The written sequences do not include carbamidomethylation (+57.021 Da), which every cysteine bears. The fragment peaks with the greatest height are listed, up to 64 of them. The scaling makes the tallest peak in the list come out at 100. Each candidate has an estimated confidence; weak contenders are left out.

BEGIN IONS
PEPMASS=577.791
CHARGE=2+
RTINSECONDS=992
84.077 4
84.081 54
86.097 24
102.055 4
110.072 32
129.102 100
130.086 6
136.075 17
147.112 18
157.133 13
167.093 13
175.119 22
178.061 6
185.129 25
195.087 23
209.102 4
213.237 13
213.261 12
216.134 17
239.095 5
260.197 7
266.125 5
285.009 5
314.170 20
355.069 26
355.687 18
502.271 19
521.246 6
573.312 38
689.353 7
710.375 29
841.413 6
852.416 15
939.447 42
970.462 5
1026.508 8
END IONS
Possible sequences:
* LAEMHAAQQR: firm, 99%
Modified residues: none
Monoisotopic mass: 1153.5662 Da
Share of listed intensity explained: 42%
Bonds covered: 8 of 9
Protein: Phosducin domain-containing protein (DPMN_191013, A0A9D3Y3Y9)
Location: 81-90
Organism: Dreissena polymorpha
Observed mass: 1153.567 Da
Fragment assignments:
86.097: imm. L/I
102.055: imm. E
110.072: imm. H
157.133: a2
175.119: y1
185.129: b2
209.102: internal HA
314.170: b3
355.687: y6^2+
502.271: y4
521.246: y9^2+
573.312: y5
710.375: y6
841.413: y7
852.416: b8
970.462: y8

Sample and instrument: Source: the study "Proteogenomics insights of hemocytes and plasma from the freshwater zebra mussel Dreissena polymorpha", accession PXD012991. organism=Dreissena polymorpha. The proteins were cleaved with trypsin. Instrument for these spectra: Q Exactive.